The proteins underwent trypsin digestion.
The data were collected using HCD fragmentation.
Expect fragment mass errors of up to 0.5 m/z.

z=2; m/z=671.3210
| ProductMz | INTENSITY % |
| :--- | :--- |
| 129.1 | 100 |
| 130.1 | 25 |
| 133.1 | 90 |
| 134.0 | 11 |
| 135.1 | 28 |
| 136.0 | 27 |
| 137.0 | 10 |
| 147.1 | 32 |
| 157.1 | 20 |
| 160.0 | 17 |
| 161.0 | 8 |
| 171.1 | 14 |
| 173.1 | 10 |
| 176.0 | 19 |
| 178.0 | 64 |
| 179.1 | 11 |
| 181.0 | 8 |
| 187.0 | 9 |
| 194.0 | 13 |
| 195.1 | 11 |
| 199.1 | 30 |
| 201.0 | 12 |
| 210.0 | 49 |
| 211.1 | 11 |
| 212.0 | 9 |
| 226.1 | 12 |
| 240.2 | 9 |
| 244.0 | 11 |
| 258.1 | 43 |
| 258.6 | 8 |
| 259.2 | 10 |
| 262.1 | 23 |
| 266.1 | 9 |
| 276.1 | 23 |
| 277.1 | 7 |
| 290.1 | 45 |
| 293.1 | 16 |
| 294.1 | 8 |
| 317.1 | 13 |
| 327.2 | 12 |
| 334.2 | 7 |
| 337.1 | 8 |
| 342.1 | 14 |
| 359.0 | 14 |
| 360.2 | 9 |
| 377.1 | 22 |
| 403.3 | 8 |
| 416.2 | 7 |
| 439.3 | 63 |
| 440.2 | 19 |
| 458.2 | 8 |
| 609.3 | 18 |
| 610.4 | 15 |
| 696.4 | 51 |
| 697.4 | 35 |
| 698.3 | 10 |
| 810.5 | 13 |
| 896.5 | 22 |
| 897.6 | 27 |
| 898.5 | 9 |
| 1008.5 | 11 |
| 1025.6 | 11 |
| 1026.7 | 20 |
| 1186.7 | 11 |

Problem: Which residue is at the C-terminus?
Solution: The residue is lysine (K).

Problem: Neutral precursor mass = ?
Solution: By the relation M = (m/z − 1.00728) × 2, M is 1340.627 Da.

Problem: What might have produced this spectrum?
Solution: GVC(cam)ESISGIYEK - 99%

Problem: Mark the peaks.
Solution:
| m/z | ion |
|---|---|
| 129.1 | a2 |
| 136.0 | imm. Y |
| 147.1 | y1 |
| 157.1 | b2 |
| 258.1 | y2-H2O |
| 276.1 | y2 |
| 317.1 | b3 |
| 439.3 | y3 |
| 440.2 | y3 13C |
| 609.3 | y5 |
| 696.4 | y6 |
| 896.5 | y8 |
| 1008.5 | y9-NH3 |
| 1025.6 | y9 |

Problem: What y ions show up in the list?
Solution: y1, y2, y3, y5, y6, y8 and y9.

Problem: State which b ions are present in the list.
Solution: b2 and b3.

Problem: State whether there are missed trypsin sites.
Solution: There are none.

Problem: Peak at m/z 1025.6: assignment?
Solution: At m/z 1025.6 the ion is y9, which denotes the last 9 residues (ESISGIYEK), charge 1+.